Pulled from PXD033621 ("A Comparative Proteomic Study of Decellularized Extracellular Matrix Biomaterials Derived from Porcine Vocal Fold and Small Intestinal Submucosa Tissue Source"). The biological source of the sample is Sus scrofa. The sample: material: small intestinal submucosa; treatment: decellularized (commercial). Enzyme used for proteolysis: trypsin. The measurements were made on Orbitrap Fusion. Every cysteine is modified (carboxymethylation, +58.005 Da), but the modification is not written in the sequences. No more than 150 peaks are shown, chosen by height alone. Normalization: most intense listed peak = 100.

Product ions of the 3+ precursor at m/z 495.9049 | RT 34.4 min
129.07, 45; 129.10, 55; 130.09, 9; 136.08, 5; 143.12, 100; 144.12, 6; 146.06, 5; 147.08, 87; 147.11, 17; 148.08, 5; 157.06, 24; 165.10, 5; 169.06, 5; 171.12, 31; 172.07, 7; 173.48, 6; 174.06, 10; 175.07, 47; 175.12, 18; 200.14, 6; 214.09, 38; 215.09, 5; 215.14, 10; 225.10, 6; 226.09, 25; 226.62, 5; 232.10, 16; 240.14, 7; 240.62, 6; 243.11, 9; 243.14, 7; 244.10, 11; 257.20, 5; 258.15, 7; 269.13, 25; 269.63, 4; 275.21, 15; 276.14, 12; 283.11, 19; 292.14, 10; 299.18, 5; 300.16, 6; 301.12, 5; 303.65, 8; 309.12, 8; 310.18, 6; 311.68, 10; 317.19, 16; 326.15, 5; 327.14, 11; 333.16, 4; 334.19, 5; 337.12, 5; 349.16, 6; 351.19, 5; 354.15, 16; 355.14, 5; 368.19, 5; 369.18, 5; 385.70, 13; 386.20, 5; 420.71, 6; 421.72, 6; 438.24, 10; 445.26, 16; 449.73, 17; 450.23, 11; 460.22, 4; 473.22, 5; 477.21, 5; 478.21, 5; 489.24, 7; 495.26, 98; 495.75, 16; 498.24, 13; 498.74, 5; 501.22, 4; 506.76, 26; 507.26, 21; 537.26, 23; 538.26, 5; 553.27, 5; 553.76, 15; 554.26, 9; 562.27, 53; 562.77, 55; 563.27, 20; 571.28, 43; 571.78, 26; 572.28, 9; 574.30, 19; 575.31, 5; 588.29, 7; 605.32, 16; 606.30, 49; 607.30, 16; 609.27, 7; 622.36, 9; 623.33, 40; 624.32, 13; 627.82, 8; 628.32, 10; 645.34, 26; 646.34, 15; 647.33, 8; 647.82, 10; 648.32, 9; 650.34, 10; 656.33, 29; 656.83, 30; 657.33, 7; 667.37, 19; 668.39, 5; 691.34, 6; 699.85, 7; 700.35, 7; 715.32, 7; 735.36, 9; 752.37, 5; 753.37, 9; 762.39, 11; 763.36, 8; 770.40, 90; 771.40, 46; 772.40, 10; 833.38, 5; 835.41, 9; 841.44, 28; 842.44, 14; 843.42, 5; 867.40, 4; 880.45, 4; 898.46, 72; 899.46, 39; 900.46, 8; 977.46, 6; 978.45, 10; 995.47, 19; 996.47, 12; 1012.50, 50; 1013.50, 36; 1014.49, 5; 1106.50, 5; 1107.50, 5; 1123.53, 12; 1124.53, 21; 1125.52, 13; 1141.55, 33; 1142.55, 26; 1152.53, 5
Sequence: SSGIENGAFQGM[+31.9898]KK (strong, 90%)
PTMs: dioxidation on M12
Molecular formula: C61H100N18O23S
Share of listed intensity explained: 72%
Bonds covered: 12 of 13
Observed mass: 1484.693 Da
Stretches of unproven order: Q10-G11
Annotated peaks:
129.07: int. GA
129.10: y1-H2O
130.09: y1-NH3
143.12: int. GI-CO
144.12: int. GI-CO isotope
147.08: a2
147.11: y1
148.08: a2 isotope
157.06: b2-H2O
171.12: int. GI
172.07: int. NG
175.07: b2
214.09: b3-H2O
215.09: b3-H2O isotope
215.14: int. IE-CO
226.09: int. EN-H2O
232.10: b3
240.14: int. SGI-H2O
243.11: int. NGA
243.14: int. IE
244.10: int. EN
257.20: y2-H2O
258.15: int. SGI
275.21: y2
276.14: int. FQ
283.11: int. ENG-H2O
292.14: int. M[+31.9898]K
300.16: int. GIE
301.12: int. ENG
303.65: y5-NH3++
333.16: int. FQG
349.16: int. GM[+31.9898]K
385.70: y6++
386.20: y6++ isotope
438.24: y3
449.73: y8++
450.23: y8++ isotope
498.24: y9-NH3++
498.74: y9-NH3++ isotope
506.76: y9++
507.26: y9++ isotope
562.27: y10-H2O++
562.77: y10-H2O++ isotope
563.27: y10-H2O++ 2nd isotope
571.28: y10++
571.78: y10++ isotope
572.28: y10++ 2nd isotope
606.30: y5-NH3
607.30: y5-NH3 isotope
623.33: y5
627.82: y11++
628.32: y11++ isotope
647.33: y12-H2O++
647.82: y12-NH3++
648.32: y12-NH3++ isotope
656.33: y12++
656.83: y12++ isotope
657.33: y12++ 2nd isotope
691.34: y13-NH3++
699.85: y13++
700.35: y13++ isotope
753.37: y6-NH3
770.40: y6
771.40: y6 isotope
772.40: y6 2nd isotope
841.44: y7
842.44: y7 isotope
898.46: y8
899.46: y8 isotope
900.46: y8 2nd isotope
995.47: y9-NH3
996.47: y9-NH3 isotope
1012.50: y9
1013.50: y9 isotope
1123.53: y10-H2O
1124.53: y10-NH3
1125.52: y10-NH3 isotope
1141.55: y10
1142.55: y10 isotope